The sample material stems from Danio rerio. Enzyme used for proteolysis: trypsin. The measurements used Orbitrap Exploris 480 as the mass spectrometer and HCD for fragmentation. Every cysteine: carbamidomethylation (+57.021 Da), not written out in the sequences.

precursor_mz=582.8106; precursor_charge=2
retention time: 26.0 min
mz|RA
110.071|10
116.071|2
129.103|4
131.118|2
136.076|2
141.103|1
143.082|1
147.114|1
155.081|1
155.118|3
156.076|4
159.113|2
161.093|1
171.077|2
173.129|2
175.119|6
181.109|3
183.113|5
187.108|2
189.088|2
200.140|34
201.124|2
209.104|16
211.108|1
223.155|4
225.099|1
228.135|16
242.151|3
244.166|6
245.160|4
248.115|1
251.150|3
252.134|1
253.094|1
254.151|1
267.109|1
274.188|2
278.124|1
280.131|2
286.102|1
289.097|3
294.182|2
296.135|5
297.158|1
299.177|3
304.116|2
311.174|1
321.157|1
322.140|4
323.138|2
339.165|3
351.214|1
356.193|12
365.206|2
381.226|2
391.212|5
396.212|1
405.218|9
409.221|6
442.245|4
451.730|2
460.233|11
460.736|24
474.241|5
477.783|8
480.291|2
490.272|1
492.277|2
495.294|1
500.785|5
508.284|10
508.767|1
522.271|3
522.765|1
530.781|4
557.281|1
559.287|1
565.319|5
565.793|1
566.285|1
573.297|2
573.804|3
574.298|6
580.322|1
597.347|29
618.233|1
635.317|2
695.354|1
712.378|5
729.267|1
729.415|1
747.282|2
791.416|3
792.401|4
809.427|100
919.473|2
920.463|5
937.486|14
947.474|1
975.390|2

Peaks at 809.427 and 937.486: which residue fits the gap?
For a gap of 128.059, the match is glutamine (Q), with residue mass 128.059.

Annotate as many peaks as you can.
y1	175.119
y2	274.188
y5	597.347
y5++	299.177
y6	712.378
y7	809.427
y7++	405.218
y8	937.486
b2	228.135
b3	356.193
y5-NH3	580.322
y6-NH3	695.354
y7-H2O	791.416
y7-NH3	792.401
y7-H2O++	396.212
y8-H2O	919.473
y8-NH3	920.463
y8-NH3++	460.736
b2-NH3	211.108
b3-NH3	339.165
a2	200.140
parent-H2O++	573.804
parent-NH3++	574.298
int SV-CO	159.113
int SV	187.108
int HS	225.099
int LQ	242.151
int DH	253.094
int PDHSVV	635.317
immonium H	110.071

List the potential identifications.
NLQPDHSVVR [0.99]

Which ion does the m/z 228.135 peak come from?
The annotation at m/z 228.135 is b2, which stands for the first 2 residues (NL), charge 1+.

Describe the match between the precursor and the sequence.
Theoretical m/z 582.8096; mass error +1.7 ppm.

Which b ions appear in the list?
b2 and b3.